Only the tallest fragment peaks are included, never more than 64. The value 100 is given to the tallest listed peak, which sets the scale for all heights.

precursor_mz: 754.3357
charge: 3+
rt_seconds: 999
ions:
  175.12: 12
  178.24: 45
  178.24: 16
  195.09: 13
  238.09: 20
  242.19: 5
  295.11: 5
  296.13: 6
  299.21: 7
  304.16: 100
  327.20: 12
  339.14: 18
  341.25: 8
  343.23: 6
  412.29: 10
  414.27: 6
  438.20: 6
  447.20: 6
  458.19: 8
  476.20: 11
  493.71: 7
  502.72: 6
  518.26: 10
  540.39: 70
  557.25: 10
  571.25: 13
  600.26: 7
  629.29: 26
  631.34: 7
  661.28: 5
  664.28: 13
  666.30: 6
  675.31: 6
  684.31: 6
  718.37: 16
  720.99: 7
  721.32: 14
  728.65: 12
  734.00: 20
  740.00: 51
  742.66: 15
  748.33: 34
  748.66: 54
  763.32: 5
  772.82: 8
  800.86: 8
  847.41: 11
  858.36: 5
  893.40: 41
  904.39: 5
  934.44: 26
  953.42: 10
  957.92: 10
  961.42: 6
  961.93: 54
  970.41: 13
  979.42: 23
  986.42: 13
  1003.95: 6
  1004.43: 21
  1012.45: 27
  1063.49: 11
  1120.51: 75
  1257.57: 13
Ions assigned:
ion	m/z
y1	175.12
internal HG	195.09
b2	238.09
internal THG	296.13
y2	304.16
b3	339.14
b4-18	458.19
b4	476.20
b10-18^2+	493.71
b10^2+	502.72
y4	518.26
b11^2+	571.25
y11^2+	629.29
y5	631.34
b6	661.28
b13^2+	664.28
y19^3+	675.31
y12-18^2+	684.31
y6	718.37
y20^3+	720.99
y20^3+ isotope	721.32
precursor-18^3+	748.33
precursor-17^3+	748.66
b15-18^2+	763.32
y15^2+	800.86
y7	847.41
b9-18	858.36
y17^2+	893.40
y8	934.44
y18-17^2+	953.42
y18^2+	961.93
b19-18^2+	970.41
b19^2+	979.42
b10-18	986.42
y19-17^2+	1003.95
b10	1004.43
y19^2+	1012.45
y9	1063.49
y10	1120.51
y11	1257.57
Sequence: (carb)-GHTHGQAGSQHGESESIVDER
Estimated probability: 85%
PTMs: carbamylation on the N-terminus; Formula: C89H137N33O37; Calculated monoisotopic mass: 2259.9853 Da; Precursor error: -0.0 ppm; Bonds covered: 15 of 20; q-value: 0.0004; Source protein: Filaggrin-2 (FLG2, Q5D862); Order not shown by the fragments: G5-Q6, A7-Q10, V18-D19

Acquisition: Sample species: Homo sapiens. Conditions of this sample: material: post mortem brain cortex. Protease: trypsin. Instrument: Orbitrap Fusion Lumos; fragmentation: HCD.